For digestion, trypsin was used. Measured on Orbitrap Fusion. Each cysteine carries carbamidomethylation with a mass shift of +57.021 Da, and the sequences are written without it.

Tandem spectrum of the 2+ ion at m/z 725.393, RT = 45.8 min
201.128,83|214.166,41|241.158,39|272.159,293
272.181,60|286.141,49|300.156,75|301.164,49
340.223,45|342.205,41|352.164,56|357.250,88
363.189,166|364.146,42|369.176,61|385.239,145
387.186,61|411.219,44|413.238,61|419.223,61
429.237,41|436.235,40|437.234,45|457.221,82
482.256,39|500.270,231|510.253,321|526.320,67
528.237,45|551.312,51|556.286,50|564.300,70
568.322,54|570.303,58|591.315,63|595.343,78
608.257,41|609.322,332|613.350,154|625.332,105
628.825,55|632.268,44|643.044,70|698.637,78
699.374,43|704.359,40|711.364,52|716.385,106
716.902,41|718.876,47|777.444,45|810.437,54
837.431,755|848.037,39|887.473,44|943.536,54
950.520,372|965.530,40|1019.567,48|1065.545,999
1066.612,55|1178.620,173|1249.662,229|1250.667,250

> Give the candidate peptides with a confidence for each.
SLALDLLDVFDTK (confidence 0.99)

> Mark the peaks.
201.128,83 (none)|214.166,41 (none)|241.158,39 (none)|272.159,293 (b3)
272.181,60 (none)|286.141,49 (none)|300.156,75 (int(ALD))|301.164,49 (none)
340.223,45 (none)|342.205,41 (none)|352.164,56 (none)|357.250,88 (a4)
363.189,166 (y3)|364.146,42 (int(FDT))|369.176,61 (none)|385.239,145 (b4)
387.186,61 (none)|411.219,44 (none)|413.238,61 (int(LALD))|419.223,61 (y7^2)
429.237,41 (none)|436.235,40 (none)|437.234,45 (none)|457.221,82 (none)
482.256,39 (b5-H2O)|500.270,231 (b5)|510.253,321 (y4)|526.320,67 (none)
528.237,45 (none)|551.312,51 (none)|556.286,50 (none)|564.300,70 (none)
568.322,54 (none)|570.303,58 (none)|591.315,63 (y5-H2O)|595.343,78 (b6-H2O)
608.257,41 (none)|609.322,332 (y5)|613.350,154 (b6)|625.332,105 (y11^2)
628.825,55 (none)|632.268,44 (none)|643.044,70 (none)|698.637,78 (none)
699.374,43 (none)|704.359,40 (none)|711.364,52 (none)|716.385,106 (precursor-H2O^2)
716.902,41 (none)|718.876,47 (none)|777.444,45 (none)|810.437,54 (none)
837.431,755 (y7)|848.037,39 (none)|887.473,44 (none)|943.536,54 (none)
950.520,372 (y8)|965.530,40 (none)|1019.567,48 (none)|1065.545,999 (y9)
1066.612,55 (none)|1178.620,173 (y10)|1249.662,229 (y11)|1250.667,250 (y11 isotope)

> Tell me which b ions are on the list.
b3, b4, b5 and b6.

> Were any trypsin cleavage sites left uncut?
Count: 0.

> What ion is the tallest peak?
That's y9 at m/z 1065.545, in other words the last 9 residues (DLLDVFDTK), charge 1+.